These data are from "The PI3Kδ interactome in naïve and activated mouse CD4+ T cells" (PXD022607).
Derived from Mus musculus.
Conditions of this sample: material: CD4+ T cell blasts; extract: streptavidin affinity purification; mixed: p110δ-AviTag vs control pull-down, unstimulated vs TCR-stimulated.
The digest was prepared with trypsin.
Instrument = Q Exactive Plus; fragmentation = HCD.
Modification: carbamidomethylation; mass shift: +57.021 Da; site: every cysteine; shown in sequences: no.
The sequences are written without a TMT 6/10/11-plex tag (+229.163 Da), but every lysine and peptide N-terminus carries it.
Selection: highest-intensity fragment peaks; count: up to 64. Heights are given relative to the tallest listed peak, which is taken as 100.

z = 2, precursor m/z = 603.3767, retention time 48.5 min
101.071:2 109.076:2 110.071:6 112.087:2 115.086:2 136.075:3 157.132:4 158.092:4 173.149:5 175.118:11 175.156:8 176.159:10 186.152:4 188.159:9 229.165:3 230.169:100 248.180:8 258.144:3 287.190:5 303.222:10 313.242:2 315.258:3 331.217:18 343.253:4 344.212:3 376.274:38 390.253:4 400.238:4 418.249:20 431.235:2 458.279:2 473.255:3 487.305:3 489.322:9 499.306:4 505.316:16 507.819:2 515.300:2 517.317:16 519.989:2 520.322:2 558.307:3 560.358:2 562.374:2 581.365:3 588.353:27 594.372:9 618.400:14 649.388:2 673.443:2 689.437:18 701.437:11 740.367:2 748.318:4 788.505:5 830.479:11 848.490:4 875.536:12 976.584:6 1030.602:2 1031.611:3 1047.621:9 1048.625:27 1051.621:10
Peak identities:
230.17: intact tag
376.27: y1
588.35: b4
418.25: b2
689.44: y4
331.22: b1
517.32: b3
505.32: y2
618.40: y3
875.54: y6
830.48: b6
701.44: b5
303.22: a1
489.32: a3
594.37: precursor-18^2
788.51: y5
390.25: a2
499.31: b3-18
400.24: b2-18
487.31: y2-18
258.14: int SVA
560.36: a4
673.44: a5
Putative peptide: TSVALEK
How sure: 0.99
Modifications: only the fixed ones | Monoisotopic mass: 1204.7433 Da | Intensity explained: 65% | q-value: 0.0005